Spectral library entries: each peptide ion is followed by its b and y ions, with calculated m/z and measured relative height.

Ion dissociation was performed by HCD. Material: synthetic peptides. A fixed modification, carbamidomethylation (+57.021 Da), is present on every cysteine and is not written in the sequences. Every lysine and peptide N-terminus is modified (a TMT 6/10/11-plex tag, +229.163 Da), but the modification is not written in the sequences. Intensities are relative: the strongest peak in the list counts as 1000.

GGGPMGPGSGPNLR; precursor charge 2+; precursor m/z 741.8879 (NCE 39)
175.119:1000 [y1]
287.192:400 [b1]
288.203:240 [y2]
344.213:440 [b2]
399.217:10 [y8^2+]
401.235:890 [b3]
402.246:200 [y3]
498.287:180 [b4]
499.299:240 [y4]
541.774:20 [y11^2+]
556.320:210 [y5]
629.328:810 [b5]
643.352:120 [y6]
686.349:930 [b6]
700.374:80 [y7]
783.402:30 [b7]
797.426:330 [y8]
840.424:190 [b8]
854.448:370 [y9]
927.456:230 [b9]
984.477:250 [b10]
985.488:220 [y10]
1082.541:160 [y11]
1139.563:90 [y12]
1195.573:100 [b12]
1196.584:220 [y13]
1308.657:170 [b13]

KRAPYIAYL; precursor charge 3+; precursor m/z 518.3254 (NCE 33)
132.102:110 [y1]
295.165:160 [y2]
372.268:20 [b2^2+]
407.787:10 [b3^2+]
537.845:120 [b5^2+]
594.387:380 [b6^2+]
629.905:1000 [b7^2+]
711.437:220 [b8^2+]

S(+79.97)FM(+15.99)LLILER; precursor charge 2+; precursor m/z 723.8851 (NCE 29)
175.119:260 [y1]
304.162:40 [y2]
397.169:160 [b1]
417.246:100 [y3]
530.330:80 [y4]
544.237:10 [b2]
643.414:1000 [y5]
756.498:50 [y6]
804.356:40 [b4]
917.440:60 [b5]
1030.525:50 [b6]
1050.602:70 [y8]
1143.609:20 [b7]
1272.651:50 [b8]

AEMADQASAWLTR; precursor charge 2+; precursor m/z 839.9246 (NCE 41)
175.119:760 [y1]
276.167:180 [y2]
301.207:570 [b1]
389.251:140 [y3]
430.250:1000 [b2]
561.290:590 [b3]
575.330:150 [y4]
632.328:500 [b4]
646.367:100 [y5]
733.399:110 [y6]
747.354:940 [b5]
804.436:130 [y7]
875.413:370 [b6]
932.495:750 [y8]
946.450:260 [b7]
1033.482:300 [b8]
1047.522:120 [y9]
1104.519:210 [b9]
1118.559:130 [y10]
1249.599:180 [y11]
1290.599:20 [b10]
1378.642:90 [y12]

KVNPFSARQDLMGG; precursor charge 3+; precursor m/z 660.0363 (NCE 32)
133.061:163 [y2]
264.101:128 [y3]
294.218:256 [b1^2+]
343.752:314 [b2^2+]
400.773:1000 [b3^2+]
449.300:58 [b4^2+]
522.834:302 [b5^2+]
566.350:140 [b6^2+]
587.428:198 [b1]
589.785:70 [y11^2+]
601.869:140 [b7^2+]
679.919:70 [b8^2+]
800.539:140 [b3]
801.462:279 [b10^2+]
847.409:47 [y8]
858.004:163 [b11^2+]
923.524:58 [b12^2+]
934.441:186 [y9]
1081.510:81 [y10]
1178.562:291 [y11]
1292.605:105 [y12]

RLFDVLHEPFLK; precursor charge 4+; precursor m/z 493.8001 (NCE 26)
318.718:20 [y3^2+]
367.244:760 [y4^2+]
370.892:150 [b7^3+]
371.560:10 [y7^3+]
376.276:280 [y1]
381.229:40 [b4^2+]
413.906:360 [b8^3+]
430.763:20 [b5^2+]
431.765:20 [y5^2+]
446.257:270 [b9^3+]
487.305:170 [b6^2+]
489.360:380 [y2]
495.280:180 [b10^3+]
532.975:30 [b11^3+]
555.835:430 [b7^2+]
556.837:50 [y7^2+]
620.356:1000 [b8^2+]
636.428:170 [y3]
733.481:280 [y4]
742.417:30 [b10^2+]
761.451:20 [b4]
860.519:10 [b5]
973.603:60 [b6]

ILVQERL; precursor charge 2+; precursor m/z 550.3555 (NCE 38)
132.102:100 [y1]
288.203:500 [y2]
343.254:670 [b1]
417.246:60 [y3]
456.338:850 [b2]
484.808:430 [b6^2+]
545.304:120 [y4]
555.407:1000 [b3]
644.373:390 [y5]
683.465:470 [b4]
757.457:630 [y6]
812.508:360 [b5]

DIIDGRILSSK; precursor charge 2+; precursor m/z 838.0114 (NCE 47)
345.197:1000 [b1]
376.276:180 [y1]
458.281:440 [b2]
463.308:110 [y2]
495.319:120 [y7^2+]
550.340:180 [y3]
571.365:160 [b3]
663.424:110 [y4]
686.392:320 [b4]
743.414:70 [b5]
776.508:70 [y5]
899.515:30 [b6]
989.630:90 [y7]
1012.599:20 [b7]

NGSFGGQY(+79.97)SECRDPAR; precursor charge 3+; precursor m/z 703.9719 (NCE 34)
175.119:160 [y1]
307.672:20 [y5^2+]
343.209:1000 [y3]
344.213:160 [b1]
387.687:80 [y6^2+]
401.235:20 [b2]
452.209:10 [y7^2+]
458.236:20 [y4]
488.267:40 [b3]
495.725:20 [y8^2+]
635.335:50 [b4]
709.780:20 [y11^2+]
738.290:30 [y12^2+]
749.378:30 [b6]
811.825:10 [y13^2+]
826.840:40 [b12^2+]
877.437:40 [b7]
883.851:50 [y15^2+]
884.353:780 [b13^2+]
932.880:10 [b14^2+]
968.398:60 [b15^2+]